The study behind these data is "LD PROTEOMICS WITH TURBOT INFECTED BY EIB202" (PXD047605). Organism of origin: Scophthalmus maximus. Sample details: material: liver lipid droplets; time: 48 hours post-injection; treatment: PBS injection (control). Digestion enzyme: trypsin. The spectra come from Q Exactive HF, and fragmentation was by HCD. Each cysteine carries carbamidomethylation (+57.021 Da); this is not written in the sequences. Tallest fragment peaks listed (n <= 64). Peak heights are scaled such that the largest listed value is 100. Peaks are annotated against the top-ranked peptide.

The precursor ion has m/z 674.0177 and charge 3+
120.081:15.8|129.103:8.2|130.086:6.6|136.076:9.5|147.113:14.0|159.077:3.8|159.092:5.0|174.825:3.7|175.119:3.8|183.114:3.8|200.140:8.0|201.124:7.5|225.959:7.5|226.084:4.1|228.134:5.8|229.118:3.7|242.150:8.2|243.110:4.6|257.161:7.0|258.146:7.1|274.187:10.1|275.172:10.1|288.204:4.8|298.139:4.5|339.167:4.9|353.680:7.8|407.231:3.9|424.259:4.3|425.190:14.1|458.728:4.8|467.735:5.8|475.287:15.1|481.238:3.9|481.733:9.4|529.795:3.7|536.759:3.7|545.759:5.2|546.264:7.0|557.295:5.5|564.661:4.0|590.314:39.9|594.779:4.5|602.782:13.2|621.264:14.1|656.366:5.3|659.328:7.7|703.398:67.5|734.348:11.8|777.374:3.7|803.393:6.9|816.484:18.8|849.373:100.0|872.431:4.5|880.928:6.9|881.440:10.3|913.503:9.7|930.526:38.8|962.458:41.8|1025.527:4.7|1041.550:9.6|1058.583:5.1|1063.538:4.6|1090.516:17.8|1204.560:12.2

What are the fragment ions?
129.103: y1-H2O, 130.086: y1-NH3, 136.076: immonium Y, 147.113: y1, 183.114: int. SL-H2O, 200.140: int. NL-CO, 201.124: int. SL, 228.134: int. NL, 229.118: int. DI, 242.150: int. LQ, 243.110: int. QN, 257.161: y2-H2O, 258.146: y2-NH3, 275.172: y2, 425.190: b7^2+, 475.287: y4, 481.733: b8^2+, 529.795: y9^2+, 536.759: b9-H2O^2+, 545.759: b9^2+, 546.264: b9^2+ iso1, 590.314: y5, 602.782: b10^2+, 621.264: b5, 659.328: b11^2+, 703.398: y6, 734.348: b6, 816.484: y7, 849.373: b7, 913.503: y8-NH3, 930.526: y8, 962.458: b8, 1041.550: y9-NH3, 1058.583: y9, 1090.516: b9, 1204.560: b10

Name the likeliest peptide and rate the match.
AYRDDIDLQNLIDSLQK
Chance of being right: 99%

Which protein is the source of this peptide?
Uncharacterized protein (F2P81_020684, A0A6A4S0N9), residues 862 to 878 (other genes whose proteins hold it: 2).

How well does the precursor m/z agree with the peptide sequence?
The error is +2.0 ppm, given a calculated m/z of 674.0164.

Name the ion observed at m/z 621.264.
m/z 621.264 is identified as b5, representing the first 5 residues (AYRDD), charge 1+.